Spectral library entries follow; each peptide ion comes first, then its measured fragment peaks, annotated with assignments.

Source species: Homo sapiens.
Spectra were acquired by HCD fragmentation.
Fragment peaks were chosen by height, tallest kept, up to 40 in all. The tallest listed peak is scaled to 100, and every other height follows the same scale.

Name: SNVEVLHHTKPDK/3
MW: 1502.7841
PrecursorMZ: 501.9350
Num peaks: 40
110.071 18 imm H
115.050 20
129.102 18 y1-H2O
130.086 10 y1-NH3
147.113 21 y1
157.061 32
174.087 15 a2
185.056 21 b2-NH3
186.124 13
201.123 20 int. VE-CO
202.082 100 b2
213.087 10 int. PD
229.118 31 int. VE
231.097 11
239.113 11 int. HT
251.150 16 int. LH
256.129 57
262.139 13 y2
275.125 16 int. HH
328.186 10 int. VEV
341.181 14 y3-H2O
349.198 13 int. HTK-H2O
350.218 12 int. VLH
359.192 78 y3
367.209 15 int. HTK
385.171 16
422.725 12 y7-H2O++
431.730 23 y7++
479.264 9 y8-H2O++
487.287 13 y4
488.271 21 y8++
528.802 9 y9-H2O++
537.806 19 y9++
588.334 21 y5
593.323 22 y10-H2O++
602.327 24 y10++
651.859 15 y11++
707.381 12 y6-H2O
725.393 35 y6
862.452 21 y7
ID confidence: almost certain